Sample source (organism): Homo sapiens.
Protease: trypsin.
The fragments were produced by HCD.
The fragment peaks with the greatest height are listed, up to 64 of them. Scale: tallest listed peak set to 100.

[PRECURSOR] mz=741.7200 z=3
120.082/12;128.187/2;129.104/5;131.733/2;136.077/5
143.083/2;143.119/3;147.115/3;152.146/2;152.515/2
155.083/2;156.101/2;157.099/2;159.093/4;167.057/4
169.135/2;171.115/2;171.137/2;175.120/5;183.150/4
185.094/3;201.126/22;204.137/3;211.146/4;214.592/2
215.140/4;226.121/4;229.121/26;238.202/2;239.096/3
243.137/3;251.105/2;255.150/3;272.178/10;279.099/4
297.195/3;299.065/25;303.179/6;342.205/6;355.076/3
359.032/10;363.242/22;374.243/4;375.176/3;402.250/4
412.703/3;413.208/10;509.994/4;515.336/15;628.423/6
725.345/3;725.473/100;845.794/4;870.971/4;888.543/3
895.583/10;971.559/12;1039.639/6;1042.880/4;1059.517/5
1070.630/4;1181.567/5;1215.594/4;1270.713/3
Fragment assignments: 136.077 Imm-Y; 143.119 internal GL-CO; 171.115 internal GL; 175.120 y1+; 183.150 internal LP-CO; 201.126 a2+; 211.146 internal LP; 229.121 b2+; 251.105 internal YD-CO; 279.099 internal YD; 303.179 y2+; 342.205 b3+; 363.242 y6++; 402.250 y3+; 515.336 y4+; 628.423 y5+; 725.473 y6+; 895.583 y8+; 1039.639 y10+; 1270.713 y13+
What it could be:
* DLIYDMTTSGSGSGLPLLVQR - confident
Mods: none | Molecular formula: C96H159N25O33S | Monoisotopic mass: 2222.1253 Da | Error: +5.8 ppm | Bonds covered: 11 of 20 | From protein: TGF-beta receptor type-1 (TGFBR1, P36897) | Protein positions: 179-199 | Neutral mass: 2222.138 Da | Order taken from the database: D1-L2, Y4-T8, S9-S11, G12-S13, G14-L15